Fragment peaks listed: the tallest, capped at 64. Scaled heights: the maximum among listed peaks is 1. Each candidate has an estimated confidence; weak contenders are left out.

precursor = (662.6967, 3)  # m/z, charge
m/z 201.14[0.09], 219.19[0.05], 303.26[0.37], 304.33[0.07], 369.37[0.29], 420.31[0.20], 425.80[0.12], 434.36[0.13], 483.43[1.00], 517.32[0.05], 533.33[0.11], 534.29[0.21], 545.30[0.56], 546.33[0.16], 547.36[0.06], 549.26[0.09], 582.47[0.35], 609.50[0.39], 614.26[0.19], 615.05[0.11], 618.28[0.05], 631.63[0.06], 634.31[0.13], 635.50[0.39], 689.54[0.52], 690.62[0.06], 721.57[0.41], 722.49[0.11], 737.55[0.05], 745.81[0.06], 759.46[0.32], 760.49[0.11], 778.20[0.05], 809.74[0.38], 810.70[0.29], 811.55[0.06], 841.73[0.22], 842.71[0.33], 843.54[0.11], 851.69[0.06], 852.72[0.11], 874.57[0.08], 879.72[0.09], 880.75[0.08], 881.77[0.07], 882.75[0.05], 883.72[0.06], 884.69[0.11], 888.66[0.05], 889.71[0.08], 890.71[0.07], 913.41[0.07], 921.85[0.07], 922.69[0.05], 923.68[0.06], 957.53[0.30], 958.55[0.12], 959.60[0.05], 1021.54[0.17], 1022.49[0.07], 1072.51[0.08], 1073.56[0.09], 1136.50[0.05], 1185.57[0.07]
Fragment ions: 303.26 -> y2, 545.30 -> y4, 759.46 -> y6, 874.57 -> y7, 1021.54 -> y8, 1136.50 -> y9, 737.55 -> b1, 369.37 -> b1++, 425.80 -> b2++, 483.43 -> b3++, 614.26 -> b5++, 721.57 -> b7++, 778.20 -> b8++, 842.71 -> b9++, 546.33 -> y4 isotope, 760.49 -> y6 isotope, 1022.49 -> y8 isotope
Sequence: (+304.21)-K(+304.21)IDM(+15.99)DVDIEQR
Confidence: almost certain
Mods: an iTRAQ 8-plex tag on the N-terminus, an iTRAQ 8-plex tag on K1 and oxidation on M4; Monoisotopic mass: 1985.0713 Da; Backbone bonds with an ion: 8 of 10; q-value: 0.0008; Residues whose order the peaks leave open: V6-D7, Q10-R11

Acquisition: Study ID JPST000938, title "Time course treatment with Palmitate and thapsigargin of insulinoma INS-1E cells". The sample was taken from Rattus rattus. Experimental condition: material: INS-1E insulinoma cells; strain: INS-1E. Enzyme: trypsin. Tandem mass spectra were obtained on LTQ Orbitrap Velos by means of CID fragmentation. The fragment scans are low resolution (about ±0.5 m/z).